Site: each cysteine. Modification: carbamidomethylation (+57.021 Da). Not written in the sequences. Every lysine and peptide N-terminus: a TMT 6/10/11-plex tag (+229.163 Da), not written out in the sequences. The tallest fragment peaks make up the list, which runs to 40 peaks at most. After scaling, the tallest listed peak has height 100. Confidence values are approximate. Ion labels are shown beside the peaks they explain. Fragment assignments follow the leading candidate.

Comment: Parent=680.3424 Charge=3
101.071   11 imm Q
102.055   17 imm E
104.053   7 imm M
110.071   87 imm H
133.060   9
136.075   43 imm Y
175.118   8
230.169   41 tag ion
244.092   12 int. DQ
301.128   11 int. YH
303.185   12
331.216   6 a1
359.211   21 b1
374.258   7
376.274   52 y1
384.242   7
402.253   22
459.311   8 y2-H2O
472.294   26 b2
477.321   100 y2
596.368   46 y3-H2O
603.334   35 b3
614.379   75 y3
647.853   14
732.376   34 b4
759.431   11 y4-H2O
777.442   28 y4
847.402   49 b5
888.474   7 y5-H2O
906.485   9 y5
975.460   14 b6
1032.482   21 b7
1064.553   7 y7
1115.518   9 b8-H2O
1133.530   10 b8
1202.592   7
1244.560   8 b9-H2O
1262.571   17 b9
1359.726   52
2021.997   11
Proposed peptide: ELMEDQGTEYHTK - 99%
Mods: only the fixed ones | Formula: C82[13C]8H141N19[15N]2O30S | Mass error: -1.4 ppm | Matched intensity: 85% | Protein: Enoyl-CoA hydratase domain-containing protein 3, mitochondrial (NEMVEDRAFT_v1g174800, A7SVJ4) | Observed mass: 2038.005 Da

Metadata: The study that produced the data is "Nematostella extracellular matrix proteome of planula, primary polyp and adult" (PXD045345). Origin (species): Nematostella vectensis. The peptides result from digestion with trypsin. Spectrometer: Q Exactive.